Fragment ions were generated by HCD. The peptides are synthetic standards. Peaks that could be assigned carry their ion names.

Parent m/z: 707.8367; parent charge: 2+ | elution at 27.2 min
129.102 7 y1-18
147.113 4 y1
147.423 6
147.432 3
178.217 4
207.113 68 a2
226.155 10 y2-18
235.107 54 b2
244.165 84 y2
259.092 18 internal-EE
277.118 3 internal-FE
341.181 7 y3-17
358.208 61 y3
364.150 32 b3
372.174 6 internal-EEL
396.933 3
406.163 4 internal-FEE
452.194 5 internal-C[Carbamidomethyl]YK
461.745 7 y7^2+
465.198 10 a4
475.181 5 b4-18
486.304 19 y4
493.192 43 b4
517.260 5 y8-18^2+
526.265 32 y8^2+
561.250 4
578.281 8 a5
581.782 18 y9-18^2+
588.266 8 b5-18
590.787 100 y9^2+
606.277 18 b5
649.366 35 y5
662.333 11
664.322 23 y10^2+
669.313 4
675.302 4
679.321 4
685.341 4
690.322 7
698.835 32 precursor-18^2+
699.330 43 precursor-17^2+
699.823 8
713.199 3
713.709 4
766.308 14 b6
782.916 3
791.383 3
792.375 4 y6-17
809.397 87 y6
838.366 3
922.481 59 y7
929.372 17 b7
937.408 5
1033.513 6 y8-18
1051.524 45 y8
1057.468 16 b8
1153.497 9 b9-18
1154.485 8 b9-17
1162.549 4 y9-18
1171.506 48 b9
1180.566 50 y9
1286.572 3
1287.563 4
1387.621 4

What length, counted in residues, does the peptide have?
11 residues long.

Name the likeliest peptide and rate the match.
SFEELC[Carbamidomethyl]YKNPK (confidence 99%)

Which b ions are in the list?
b2, b3, b4, b5, b6, b7, b8 and b9.